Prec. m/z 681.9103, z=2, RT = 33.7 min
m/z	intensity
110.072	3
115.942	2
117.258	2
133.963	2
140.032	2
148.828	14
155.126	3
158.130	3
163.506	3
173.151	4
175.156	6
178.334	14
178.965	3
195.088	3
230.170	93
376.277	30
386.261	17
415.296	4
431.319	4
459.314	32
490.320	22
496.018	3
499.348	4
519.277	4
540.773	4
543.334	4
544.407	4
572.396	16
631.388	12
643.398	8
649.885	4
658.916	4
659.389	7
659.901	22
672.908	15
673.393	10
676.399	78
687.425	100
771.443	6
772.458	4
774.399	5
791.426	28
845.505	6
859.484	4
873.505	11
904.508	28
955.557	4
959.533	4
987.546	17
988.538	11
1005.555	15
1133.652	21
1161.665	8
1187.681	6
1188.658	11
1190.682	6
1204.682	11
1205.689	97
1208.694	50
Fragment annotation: b4 at 687.43, whole tag at 230.17, y3 at 676.40, b2 at 459.31, y1 at 376.28, y5 at 904.51, y4 at 791.43, y2 at 490.32, b6 at 987.55, b3 at 572.40, precursor-H2O 2+ at 672.91, y6 2+ at 631.39, b5 at 873.51, precursor-NH3 2+ at 673.39, a5 at 845.51, y4-NH3 at 774.40, a3 at 544.41, a2 at 431.32, internal K(+229.16)IDW at 772.46
Match: TK(+229.16)IDWNK(+229.16)
Confidence in the match: 0.99
Other possibilities: none found
Mods: a TMT 6/10/11-plex tag on K2 and a TMT 6/10/11-plex tag on K7 | Formula: C57[13C]8H105N13[15N]2O16 | Theoretical neutral mass: 1361.8073 Da | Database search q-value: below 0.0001 | Precursor neutral mass: 1361.806 Da | Order not shown by the fragments: none

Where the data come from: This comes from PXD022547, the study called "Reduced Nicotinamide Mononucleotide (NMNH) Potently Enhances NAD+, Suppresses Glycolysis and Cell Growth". The sample comes from Homo sapiens. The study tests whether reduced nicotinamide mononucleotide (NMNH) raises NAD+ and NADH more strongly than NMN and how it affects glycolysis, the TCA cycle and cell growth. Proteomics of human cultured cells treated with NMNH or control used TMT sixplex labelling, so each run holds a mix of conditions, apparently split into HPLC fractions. The sample: material: cultured cells. Proteins were digested with trypsin. The instrument was Orbitrap Fusion Lumos, and the fragmentation method was HCD.